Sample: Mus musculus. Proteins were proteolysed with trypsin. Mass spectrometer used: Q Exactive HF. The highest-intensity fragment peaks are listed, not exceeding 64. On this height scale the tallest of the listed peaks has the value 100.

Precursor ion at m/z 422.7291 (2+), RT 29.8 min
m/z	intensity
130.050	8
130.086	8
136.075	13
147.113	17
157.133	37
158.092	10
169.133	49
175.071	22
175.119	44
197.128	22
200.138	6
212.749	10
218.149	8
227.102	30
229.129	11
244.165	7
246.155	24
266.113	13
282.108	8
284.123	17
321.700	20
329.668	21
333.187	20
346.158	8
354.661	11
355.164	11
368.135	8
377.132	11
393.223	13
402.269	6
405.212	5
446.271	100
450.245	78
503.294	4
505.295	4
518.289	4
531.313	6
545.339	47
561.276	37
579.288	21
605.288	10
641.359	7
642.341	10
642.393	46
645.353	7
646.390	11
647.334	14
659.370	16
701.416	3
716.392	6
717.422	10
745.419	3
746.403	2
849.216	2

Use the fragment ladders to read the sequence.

Precursor m/z = 422.7291, charge = 2+, neutral mass = 843.444 Da.

Starting from water plus a proton (19.018), the y series reads from the C-terminus:
y1 175.119: +156.101 = R
y2 246.155: +71.036 = A
y3 333.187: +87.032 = S
y4 446.271: +113.084 = L/I
y5 545.339: +99.068 = V
y6 642.393: +97.054 = P
Between the last y ion and the whole peptide (MH+): 202.06 = tentatively A + M, or C + V, or D + S, order unknown

Combined: [202.06]PVLSAR. These steps give only the mass of each gap. I and L are not distinguished.

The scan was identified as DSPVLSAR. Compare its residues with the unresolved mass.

202.06 = DS (calculated 202.059)
The peptide's calculated mass is 843.445 Da.

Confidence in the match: secure, 99%
Peak labels:
446.271: y4
545.339: y5
642.393: y6
175.119: y1
246.155: y2
175.071: a2
333.187: y3
321.700: y6++
229.129: y2-NH3
158.092: y1-NH3
282.108: b3-H2O